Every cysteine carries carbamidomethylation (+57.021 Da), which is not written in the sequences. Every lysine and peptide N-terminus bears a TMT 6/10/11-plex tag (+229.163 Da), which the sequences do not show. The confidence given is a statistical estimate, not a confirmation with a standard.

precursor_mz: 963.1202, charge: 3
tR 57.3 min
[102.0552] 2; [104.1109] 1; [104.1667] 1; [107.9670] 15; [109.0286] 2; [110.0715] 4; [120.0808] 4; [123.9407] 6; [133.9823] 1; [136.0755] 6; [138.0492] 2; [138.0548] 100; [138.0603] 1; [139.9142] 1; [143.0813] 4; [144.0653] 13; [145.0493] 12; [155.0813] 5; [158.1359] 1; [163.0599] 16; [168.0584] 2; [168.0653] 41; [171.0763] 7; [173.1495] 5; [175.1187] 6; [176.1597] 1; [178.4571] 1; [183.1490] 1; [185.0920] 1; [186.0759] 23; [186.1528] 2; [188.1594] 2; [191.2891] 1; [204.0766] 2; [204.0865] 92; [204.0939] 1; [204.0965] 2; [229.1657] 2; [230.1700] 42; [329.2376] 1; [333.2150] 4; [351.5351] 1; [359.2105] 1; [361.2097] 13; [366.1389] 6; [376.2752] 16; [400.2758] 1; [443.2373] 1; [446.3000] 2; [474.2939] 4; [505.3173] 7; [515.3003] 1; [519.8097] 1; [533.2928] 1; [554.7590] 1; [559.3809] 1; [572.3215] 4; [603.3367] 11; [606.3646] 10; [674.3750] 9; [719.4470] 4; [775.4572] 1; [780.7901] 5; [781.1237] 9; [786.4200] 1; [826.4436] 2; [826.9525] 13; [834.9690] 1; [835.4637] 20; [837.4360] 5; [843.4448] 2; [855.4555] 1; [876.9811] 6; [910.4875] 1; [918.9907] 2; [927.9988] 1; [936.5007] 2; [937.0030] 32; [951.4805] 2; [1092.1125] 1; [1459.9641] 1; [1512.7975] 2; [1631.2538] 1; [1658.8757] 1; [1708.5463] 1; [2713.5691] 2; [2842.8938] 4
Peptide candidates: {"MLEAYN[Glycan:HexNAc2Hex5]LTEK as its M+1 isotope": "very likely, 90%"}
Modifications: an N-glycan of composition HexNAc2Hex5 on N6; Molecular formula: C115[13C]8H202N16[15N]2O57S; Monoisotopic mass: 2885.3391 Da; Cleavages seen: 9 of 9; From protein: Collagen alpha-1(XII) chain (COL12A1, Q99715); Protein positions: 2523-2532
Assignments: 138.0548 HexNAc fragment | 204.0865 HexNAc | 230.1700 cleaved tag | 168.0653 HexNAc-2H2O | 937.0030 Y1 2+ | 186.0759 HexNAc-H2O | 835.4637 Y0 2+ | 376.2752 y1 | 144.0653 HexNAc fragment | 361.2097 b1 | 603.3367 b3 | 606.3646 y3 | 674.3750 b4 | 505.3173 y2 | 136.0755 imm(Y) | 366.1389 HexHexNAc | 837.4360 b5 | 719.4470 y4 | 333.2150 a1 | 474.2939 b2 | 951.4805 b6 | 446.3000 a2 | 102.0552 imm(E)

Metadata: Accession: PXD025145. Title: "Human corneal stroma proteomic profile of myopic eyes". This one is from Homo sapiens. Sample details: run type: fraction series; material: corneal stroma tissue (surgical lenticule); clinical group: myopia; tmt channels: low myopia (3 pools) and high myopia (3 pools); fraction: fraction 11. Enzymatic digestion was performed using trypsin. Spectra were recorded on Q Exactive using HCD fragmentation.